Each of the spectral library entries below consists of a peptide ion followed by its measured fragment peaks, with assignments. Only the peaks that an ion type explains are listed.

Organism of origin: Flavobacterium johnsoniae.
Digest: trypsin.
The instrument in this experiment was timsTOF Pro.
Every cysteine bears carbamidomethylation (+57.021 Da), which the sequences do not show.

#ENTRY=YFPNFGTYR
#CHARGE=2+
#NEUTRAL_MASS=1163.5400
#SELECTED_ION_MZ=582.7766
#Peak m/z, height, assignment
212.103, 3, int. PN
283.143, 16, a2
311.136, 6, b2
359.169, 2, int. FPN
439.226, 2, y3
492.238, 2, y8-H2O^2
496.252, 8, y4
643.319, 23, y5
740.332, 5, y6-NH3
757.360, 18, y6
837.391, 5, y7-NH3
854.413, 100, y7
1001.484, 6, y8
//
Probability: 0.99